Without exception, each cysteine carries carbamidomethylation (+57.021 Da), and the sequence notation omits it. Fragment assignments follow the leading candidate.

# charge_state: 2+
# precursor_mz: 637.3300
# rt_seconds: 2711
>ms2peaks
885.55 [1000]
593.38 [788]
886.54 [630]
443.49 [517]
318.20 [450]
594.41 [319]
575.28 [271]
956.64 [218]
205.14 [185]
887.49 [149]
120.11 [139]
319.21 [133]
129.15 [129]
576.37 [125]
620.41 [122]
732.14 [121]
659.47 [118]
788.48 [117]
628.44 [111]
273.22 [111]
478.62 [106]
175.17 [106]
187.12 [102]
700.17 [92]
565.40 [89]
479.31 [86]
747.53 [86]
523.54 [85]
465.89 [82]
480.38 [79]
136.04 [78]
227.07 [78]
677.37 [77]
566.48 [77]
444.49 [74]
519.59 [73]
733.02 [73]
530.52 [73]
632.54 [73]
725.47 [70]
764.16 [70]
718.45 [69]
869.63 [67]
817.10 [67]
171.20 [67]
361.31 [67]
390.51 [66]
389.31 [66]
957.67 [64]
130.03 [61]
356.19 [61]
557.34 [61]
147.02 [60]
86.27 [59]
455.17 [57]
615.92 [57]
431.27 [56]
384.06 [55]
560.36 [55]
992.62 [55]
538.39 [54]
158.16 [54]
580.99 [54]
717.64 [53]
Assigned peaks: imm(L/I) (86.27), y1-NH3 (158.16), y1 (175.17), b2-H2O (187.12), b2 (205.14), b3 (318.20), a4 (361.31), b4 (389.31), y3 (431.27), y7++ (443.49), y4 (530.52), parent-H2O++ (628.44), y5 (659.47), y6 (788.48), y7 (885.55), y7 iso1 (886.54), y8 (956.64), y8 iso1 (957.67)
Call: FGLAPEEVQQR
Conf.: 0.99
Chemical formula: C56H88N16O18
Matched intensity: 45%
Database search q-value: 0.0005
Protein: Syntaxin 6, n-terminal protein (TGME49_300240, S8G1K9)
Location: 83-93
Organism: Toxoplasma gondii
Neutral mass: 1272.645 Da
Residues the ladder does not order: F1-G2

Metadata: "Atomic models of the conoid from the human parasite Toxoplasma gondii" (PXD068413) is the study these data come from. This sample is of Toxoplasma gondii origin. Digested with trypsin. Tandem mass spectra were obtained on Orbitrap Eclipse. Low-resolution MS/MS; allow 0.5 m/z on fragment masses.